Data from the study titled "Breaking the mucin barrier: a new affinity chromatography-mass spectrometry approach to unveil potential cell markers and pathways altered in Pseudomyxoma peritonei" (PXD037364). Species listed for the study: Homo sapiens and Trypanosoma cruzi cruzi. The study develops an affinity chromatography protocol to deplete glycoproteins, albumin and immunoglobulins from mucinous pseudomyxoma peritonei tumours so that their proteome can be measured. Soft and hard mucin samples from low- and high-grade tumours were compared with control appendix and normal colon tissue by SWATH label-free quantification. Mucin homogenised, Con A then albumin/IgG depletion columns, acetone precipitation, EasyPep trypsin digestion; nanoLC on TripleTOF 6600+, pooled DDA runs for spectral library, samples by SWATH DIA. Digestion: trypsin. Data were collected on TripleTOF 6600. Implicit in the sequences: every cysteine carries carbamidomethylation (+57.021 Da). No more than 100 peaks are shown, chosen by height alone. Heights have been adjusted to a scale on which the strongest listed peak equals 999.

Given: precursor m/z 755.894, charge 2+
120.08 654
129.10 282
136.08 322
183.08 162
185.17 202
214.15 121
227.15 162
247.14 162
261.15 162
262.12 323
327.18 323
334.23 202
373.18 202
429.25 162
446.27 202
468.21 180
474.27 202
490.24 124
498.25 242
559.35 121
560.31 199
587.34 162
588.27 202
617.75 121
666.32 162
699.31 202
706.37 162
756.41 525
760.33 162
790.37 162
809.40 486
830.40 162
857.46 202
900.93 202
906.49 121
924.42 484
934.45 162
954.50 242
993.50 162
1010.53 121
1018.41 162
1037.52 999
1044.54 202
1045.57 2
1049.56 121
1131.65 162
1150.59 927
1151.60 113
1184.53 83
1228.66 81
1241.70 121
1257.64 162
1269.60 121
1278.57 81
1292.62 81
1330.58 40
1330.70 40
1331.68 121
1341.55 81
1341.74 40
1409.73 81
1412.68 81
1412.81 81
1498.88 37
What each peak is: 809.40 (y7) | 924.42 (y8 +D) | 1037.52 (y9 +L) | 1150.59 (y10 +L) | 262.12 (b3 +GGF) | 474.27 (b5 +VL) | 587.34 (b6 +L) | 129.10 (y1-H2O) | 446.27 (a5) | 120.08 (immonium F) | 1151.60 (y10 isotope)
Peptide: GGFVLLDGETFEVK
Assignment confidence: fairly confident, 90%
Mods: none
Elemental formula: C70H107N15O22
Backbone bonds with an ion: 5 of 13
From protein: Methanethiol oxidase (SELENBP1, Q13228)
Position in protein: 161-174
Protein's organism: Homo sapiens
Residues whose order the peaks leave open: G1-F3, G8-K14